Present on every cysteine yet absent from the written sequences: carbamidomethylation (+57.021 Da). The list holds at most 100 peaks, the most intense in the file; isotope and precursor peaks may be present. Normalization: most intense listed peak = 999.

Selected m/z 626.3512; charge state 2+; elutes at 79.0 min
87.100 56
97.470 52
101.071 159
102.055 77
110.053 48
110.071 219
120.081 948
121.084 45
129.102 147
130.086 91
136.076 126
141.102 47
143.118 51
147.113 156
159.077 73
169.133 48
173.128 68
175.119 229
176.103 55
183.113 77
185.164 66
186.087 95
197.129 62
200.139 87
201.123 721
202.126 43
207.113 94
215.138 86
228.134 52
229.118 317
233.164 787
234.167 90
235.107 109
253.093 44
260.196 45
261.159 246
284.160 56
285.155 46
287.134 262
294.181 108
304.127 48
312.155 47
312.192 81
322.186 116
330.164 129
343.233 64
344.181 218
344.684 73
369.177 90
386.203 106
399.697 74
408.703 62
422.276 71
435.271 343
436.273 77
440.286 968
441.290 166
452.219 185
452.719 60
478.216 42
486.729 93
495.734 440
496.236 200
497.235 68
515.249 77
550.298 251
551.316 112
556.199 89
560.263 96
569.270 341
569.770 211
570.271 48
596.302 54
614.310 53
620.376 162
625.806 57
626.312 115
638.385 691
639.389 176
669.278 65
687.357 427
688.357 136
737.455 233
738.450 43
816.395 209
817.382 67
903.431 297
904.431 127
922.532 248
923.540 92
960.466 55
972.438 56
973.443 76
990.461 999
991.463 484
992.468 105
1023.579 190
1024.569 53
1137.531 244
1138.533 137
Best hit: DLTGQVPTPPVK - very strong, 99%
PTMs: none
Calculated mass: 1250.6871 Da
Error: +0.6 ppm
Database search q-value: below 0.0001
Organism: Mus musculus
Peak annotations:
- y1, 147.113
- y3, 343.233
- y4, 440.286
- y6, 638.385
- y7, 737.455
- y9, 922.532
- y10, 1023.579
- b2, 229.118
- b3, 330.164
- b5, 515.249
- b6, 614.310
- y1-18, 129.102
- y1-17, 130.086
- y4-18, 422.276
- y6-18, 620.376
- b3-18, 312.155
- b4-18, 369.177
- b6-18, 596.302
- a2, 201.123
- internal-GQV, 285.155
- internal-TGQ, 287.134
- internal-PPV, 294.181
- internal-TGQV, 386.203
- imm Q, 101.071
- a2 M+1, 202.126
- y4 M+1, 441.290
- y6 M+1, 639.389
- y9 M+1, 923.540
Likely also present: IFSSEHDIFR (2+, m/z 625.81): y1 175.119, b2 261.159, y2 322.186, y3 435.271, y4 550.298, y5 687.357, y6 816.395, y7 903.431, y8 990.461, y9 1137.531

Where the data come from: Biological source: Mus musculus. Recorded for this sample: genotype: wild type. Protease for the digest: trypsin. The peptide ions were fragmented by HCD; the mass spectrometer was Q Exactive Plus.